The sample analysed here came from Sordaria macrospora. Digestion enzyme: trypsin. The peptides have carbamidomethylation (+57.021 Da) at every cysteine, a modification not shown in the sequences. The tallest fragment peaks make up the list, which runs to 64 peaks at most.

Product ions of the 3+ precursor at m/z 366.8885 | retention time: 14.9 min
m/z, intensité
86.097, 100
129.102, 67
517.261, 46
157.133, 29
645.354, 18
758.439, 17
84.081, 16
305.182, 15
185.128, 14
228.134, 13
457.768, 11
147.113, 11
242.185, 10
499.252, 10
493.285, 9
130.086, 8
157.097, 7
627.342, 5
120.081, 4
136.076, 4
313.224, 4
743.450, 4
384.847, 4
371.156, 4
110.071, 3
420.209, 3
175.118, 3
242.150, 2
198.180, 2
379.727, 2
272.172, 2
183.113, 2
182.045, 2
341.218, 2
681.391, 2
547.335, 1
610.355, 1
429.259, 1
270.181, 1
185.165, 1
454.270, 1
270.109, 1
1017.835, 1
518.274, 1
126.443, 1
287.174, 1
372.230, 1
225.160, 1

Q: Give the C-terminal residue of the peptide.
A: Residue: lysine (K).

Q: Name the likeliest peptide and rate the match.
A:
  LAGVLKPDGTK, 99%

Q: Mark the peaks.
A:
- 84.081: imm K-NH3
- 86.097: imm L/I
- 129.102: y1-H2O
- 130.086: y1-NH3
- 147.113: y1
- 157.097: int(GV)
- 157.133: a2
- 185.128: b2
- 228.134: int(AGV)
- 242.150: b3
- 242.185: int(LK)
- 270.109: int(PDG)
- 270.181: int(GVL)
- 287.174: y3-H2O
- 305.182: y3
- 313.224: a4
- 341.218: b4
- 371.156: int(PDGT)
- 379.727: y7++
- 420.209: y4
- 429.259: y8++
- 457.768: y9++
- 493.285: y10++
- 499.252: y5-H2O
- 517.261: y5
- 627.342: y6-H2O
- 645.354: y6
- 758.439: y7

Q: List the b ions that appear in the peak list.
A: b2, b3 and b4.

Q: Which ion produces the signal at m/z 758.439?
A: For m/z 758.439, the assignment is y7: the last 7 residues (LKPDGTK), charge 1+.

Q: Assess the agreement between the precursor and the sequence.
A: We calculate m/z 366.8888, so the error is -0.7 ppm.